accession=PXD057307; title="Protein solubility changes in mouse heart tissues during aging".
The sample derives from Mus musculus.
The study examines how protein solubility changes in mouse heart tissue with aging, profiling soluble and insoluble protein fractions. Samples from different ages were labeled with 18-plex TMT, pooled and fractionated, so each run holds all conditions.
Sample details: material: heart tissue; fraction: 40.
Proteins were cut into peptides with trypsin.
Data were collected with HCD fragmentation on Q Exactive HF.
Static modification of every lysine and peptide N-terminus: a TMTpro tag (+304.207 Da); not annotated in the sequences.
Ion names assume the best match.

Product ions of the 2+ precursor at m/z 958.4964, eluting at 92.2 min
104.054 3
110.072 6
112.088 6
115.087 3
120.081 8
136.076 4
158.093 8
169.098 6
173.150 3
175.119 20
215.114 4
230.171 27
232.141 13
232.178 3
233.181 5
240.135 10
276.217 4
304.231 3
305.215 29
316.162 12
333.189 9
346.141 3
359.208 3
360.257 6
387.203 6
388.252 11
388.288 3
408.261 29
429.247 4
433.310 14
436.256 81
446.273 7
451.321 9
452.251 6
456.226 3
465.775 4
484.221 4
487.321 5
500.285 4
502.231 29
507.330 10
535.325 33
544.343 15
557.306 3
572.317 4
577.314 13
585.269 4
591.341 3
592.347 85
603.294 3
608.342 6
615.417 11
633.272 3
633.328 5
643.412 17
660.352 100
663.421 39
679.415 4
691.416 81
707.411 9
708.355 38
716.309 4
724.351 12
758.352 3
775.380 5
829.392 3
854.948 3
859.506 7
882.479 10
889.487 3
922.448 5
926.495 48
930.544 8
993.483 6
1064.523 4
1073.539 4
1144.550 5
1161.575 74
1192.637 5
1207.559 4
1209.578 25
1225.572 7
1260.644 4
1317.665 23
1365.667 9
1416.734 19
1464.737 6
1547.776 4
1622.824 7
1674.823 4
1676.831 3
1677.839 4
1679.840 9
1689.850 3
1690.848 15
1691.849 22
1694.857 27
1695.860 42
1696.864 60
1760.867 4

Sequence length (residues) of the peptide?
Residue count: 15.

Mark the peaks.
y1 +R 175.119, y2 +G 232.141, y3 +T 333.189, y4 +L 446.273, y5 +M 577.314, y6 +M(ox) 724.351, y11 1225.572, b1 +M 436.256, b2 +V 535.325, b3 +G 592.347, b4 +V 691.416, b6 +PA 859.506, b7 +A 930.544, b9 +FD 1192.637, y1-NH3 158.093, y2-NH3 215.114, y3-NH3 316.162, y4-NH3 429.247, y6-CH4SO 660.352, y7-CH4SO 775.380, y8-CH4SO 922.448, y9-CH4SO 993.483, y10-CH4SO 1064.523, y11-CH4SO 1161.575, y11-H2O 1207.559, y12-CH4SO 1260.644, y13-CH4SO 1317.665, y14-CH4SO 1416.734, a1 408.261, a2 507.330, a4 663.421, parent-CH4SO++ 926.495, PAA internal 240.135, PAAF internal 387.203, PAAFD internal 502.231, Imm-M 104.054, Imm-R-NH3 112.088, Imm-F 120.081, cleaved tag 305.215

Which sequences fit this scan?
* MVGVPAAFDM(ox)MLTGR: good

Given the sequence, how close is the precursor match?
Calculation gives m/z 958.4918, hence an error of +4.8 ppm.

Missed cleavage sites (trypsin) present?
The peptide contains none.

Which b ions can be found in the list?
b1, b2, b3, b4, b6, b7 and b9.